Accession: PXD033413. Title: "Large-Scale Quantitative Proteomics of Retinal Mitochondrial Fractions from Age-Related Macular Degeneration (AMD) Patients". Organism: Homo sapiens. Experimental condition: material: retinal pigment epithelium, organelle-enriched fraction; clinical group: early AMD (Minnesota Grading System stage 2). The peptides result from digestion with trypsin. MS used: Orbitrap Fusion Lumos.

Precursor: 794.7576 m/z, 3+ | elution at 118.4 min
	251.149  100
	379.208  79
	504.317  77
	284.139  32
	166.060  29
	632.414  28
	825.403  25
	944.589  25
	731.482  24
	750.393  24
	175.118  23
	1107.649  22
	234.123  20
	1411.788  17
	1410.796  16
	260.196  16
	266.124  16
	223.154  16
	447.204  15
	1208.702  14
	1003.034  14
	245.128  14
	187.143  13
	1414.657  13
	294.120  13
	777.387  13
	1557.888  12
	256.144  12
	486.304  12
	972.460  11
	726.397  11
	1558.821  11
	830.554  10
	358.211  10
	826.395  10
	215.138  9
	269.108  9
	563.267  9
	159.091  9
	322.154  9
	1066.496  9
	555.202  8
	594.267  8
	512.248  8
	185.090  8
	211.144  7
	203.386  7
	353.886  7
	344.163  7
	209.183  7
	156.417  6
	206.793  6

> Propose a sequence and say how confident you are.
IHQPWYFTTTYNVVKPFLK
Posterior probability: 99%

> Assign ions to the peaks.
* 251.15 = b2
* 379.21 = b3
* 504.32 = y4
* 284.14 = int PW
* 632.41 = y5
* 825.40 = b6
* 944.59 = y8
* 731.48 = y6
* 1107.65 = y9
* 1411.79 = y12 13C
* 1410.80 = y12
* 260.20 = y2
* 266.12 = int HQ
* 223.15 = a2
* 447.20 = int PWY
* 1208.70 = y10
* 245.13 = int PF
* 256.14 = int PW-CO
* 486.30 = y4-H2O
* 830.55 = y7
* 358.21 = int PFL
* 826.40 = b13(2+)
* 159.09 = imm W
* 594.27 = int PWYF

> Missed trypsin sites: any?
Count: 0.

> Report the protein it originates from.
Retinaldehyde-binding protein 1 (RLBP1, P12271), residues 241 to 259.

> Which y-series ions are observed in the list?
y2, y4, y5, y6, y7, y8, y9, y10 and y12.

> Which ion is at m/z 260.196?
The peak at m/z 260.196 is assigned to y2, which represents the last 2 residues (LK), charge 1+.